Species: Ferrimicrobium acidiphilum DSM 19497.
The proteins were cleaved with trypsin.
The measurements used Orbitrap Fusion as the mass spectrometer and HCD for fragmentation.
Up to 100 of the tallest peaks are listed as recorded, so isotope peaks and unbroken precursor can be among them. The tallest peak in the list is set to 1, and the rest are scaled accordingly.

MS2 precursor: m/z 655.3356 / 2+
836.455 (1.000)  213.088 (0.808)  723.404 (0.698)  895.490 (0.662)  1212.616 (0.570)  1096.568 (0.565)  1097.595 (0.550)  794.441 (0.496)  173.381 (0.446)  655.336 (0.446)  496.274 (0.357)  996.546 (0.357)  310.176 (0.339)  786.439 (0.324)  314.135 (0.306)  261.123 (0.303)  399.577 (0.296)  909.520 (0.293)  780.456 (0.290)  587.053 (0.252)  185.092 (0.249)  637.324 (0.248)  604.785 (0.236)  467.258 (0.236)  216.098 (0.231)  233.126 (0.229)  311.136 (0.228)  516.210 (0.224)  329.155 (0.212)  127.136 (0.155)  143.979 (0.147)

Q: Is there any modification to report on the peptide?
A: No, none.

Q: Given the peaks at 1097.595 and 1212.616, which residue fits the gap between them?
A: Observed difference: 115.021. Matching residue: aspartate (D). Residue mass: 115.027.

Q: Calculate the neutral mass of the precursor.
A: Applying (m/z − 1.00728) × 2 yields 1308.657 Da.

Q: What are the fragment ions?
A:
mz,ion
310.176,y2
496.274,y4
723.404,y7
794.441,y8
895.490,y9
996.546,y10
1097.595,y11
1212.616,y12
213.088,b2
314.135,b3
185.092,a2
655.336,parent++

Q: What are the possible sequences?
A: {"PDTTTAGAVSVYK": 0.99}

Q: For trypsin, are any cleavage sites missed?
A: None present.